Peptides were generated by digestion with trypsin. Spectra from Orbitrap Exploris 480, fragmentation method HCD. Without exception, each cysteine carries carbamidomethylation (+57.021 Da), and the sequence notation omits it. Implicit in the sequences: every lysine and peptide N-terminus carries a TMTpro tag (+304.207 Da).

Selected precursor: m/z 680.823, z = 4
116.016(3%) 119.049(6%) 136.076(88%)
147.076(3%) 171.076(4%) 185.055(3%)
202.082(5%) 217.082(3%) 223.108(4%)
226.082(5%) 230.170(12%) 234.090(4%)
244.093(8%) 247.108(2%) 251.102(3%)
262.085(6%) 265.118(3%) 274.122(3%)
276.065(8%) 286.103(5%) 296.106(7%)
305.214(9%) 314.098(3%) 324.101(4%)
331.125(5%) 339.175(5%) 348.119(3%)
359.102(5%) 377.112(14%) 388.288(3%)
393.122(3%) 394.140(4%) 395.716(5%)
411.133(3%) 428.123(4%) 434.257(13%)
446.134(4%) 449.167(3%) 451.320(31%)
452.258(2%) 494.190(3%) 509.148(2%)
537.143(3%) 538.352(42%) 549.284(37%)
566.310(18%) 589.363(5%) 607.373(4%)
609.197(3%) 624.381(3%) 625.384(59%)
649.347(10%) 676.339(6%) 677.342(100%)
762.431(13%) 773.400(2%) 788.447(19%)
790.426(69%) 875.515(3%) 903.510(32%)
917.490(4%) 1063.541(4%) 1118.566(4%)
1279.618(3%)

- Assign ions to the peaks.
  677.342 (b3+), 136.076 (imm Y), 790.426 (b4+), 625.384 (y3+), 538.352 (y2+), 549.284 (b2+), 903.510 (b5+), 451.320 (y1+), 788.447 (y4+), 377.112 (int(CTD)), 434.257 (b1+), 762.431 (a4+), 649.347 (a3+), 305.214 (cleaved tag), 244.093 (int(DQ)), 276.065 (int(DC)), 296.106 (int(CY-CO)), 262.085 (int(CT)), 359.102 (int(CTD-H2O)), 331.125 (int(SNE)), 202.082 (int(SN)), 223.108 (int(YS-CO)), 1063.541 (b6+), 917.490 (y5+), 324.101 (int(CY)), 607.373 (y3-H2O+), 1118.566 (y7+), 234.090 (int(CT-CO)), 251.102 (int(YS)), 875.515 (a5+), 537.143 (int(CTDC)), 393.122 (int(CYS-H2O)), 411.133 (int(CYS)), 494.190 (int(YSNE)), 274.122 (int(LC)), 1279.618 (b8+), 217.082 (int(TD)), 773.400 (b4-NH3+)

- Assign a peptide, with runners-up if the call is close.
  EDQLLCTDCYSNEYSSK
Est. probability: 99%

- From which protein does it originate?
  Four and a half LIM domains protein 2 (FHL2, Q14192), residues 84 to 100.

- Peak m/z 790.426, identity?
  The peak at m/z 790.426 is the ion b4+, which here means the first 4 residues (EDQL), charge 1+.

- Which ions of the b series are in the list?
  b1, b2, b3, b4, b5, b6 and b8.